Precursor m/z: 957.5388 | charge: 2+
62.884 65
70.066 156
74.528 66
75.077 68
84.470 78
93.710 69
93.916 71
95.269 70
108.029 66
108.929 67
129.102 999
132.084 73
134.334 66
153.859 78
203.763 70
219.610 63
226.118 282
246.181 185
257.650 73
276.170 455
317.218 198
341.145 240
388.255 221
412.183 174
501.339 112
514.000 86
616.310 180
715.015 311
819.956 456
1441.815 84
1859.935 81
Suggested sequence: FKPQDATTNPSLILAAVK (prob. 0.90)
Modified residues: none | Elemental formula: C87H144N22O26 | Bond coverage: 6 of 17 | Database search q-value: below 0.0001 | Neutral mass: 1913.063 Da
Identified fragments:
70.066 → immonium P
129.102 → y1-H2O
246.181 → y2
276.170 → b2
317.218 → y3
341.145 → PQD internal
388.255 → y4
412.183 → PQDA internal
501.339 → y5
616.310 → b5
819.956 → y16^2+

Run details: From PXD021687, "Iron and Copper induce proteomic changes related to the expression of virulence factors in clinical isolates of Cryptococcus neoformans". The sample was obtained from Cryptococcus neoformans VNI. The study asks how combined iron and copper exposure changes the cytoplasmic proteome of two clinical isolates of Cryptococcus neoformans var. grubii VNI with high and low pathogenicity. Each isolate was grown in minimal medium with or without 50 µM iron plus 500 µM copper, in four biological replicates, and the conditions were compared by label-free quantitative proteomics. Conditions of this sample: strain: clinical isolate 2807 (VNI); material: cytoplasmic protein extract of yeast cells; medium: minimal medium. Digestion enzyme: trypsin. Tandem mass spectra were obtained on Q Exactive HF.